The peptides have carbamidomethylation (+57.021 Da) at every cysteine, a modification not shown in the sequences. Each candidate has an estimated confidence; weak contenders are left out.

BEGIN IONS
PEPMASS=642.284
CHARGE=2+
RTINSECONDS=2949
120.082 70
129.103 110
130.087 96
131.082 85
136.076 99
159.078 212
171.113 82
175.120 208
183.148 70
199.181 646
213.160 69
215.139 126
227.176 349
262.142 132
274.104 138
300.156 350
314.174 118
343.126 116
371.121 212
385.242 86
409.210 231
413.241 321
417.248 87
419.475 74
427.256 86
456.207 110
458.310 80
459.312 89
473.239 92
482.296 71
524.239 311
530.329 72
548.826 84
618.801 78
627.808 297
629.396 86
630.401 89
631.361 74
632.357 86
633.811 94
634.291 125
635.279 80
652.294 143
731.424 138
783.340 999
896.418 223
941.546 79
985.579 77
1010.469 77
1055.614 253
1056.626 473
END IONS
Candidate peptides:
1. TGDNIMQDFDK, probability 0.99
Modified residues: none
Formula: C53H82N14O21S
Theoretical neutral mass: 1282.5500 Da
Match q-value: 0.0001
Identified fragments:
y6 783.340
y4 524.239
y3 409.210
y7 896.418
b4-17 371.121
b2 159.078
y5 652.294
b3 274.104
y2 262.142
y5-18 634.291
y1-18 129.103
y1-17 130.087
a2 131.082
y5-17 635.279
y8 1010.469
immonium F 120.082

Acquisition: The sample is from Brucella abortus. Sample conditions: strain: 104-M; material: cells. Proteolytic enzyme: trypsin. Instrument | Q Exactive.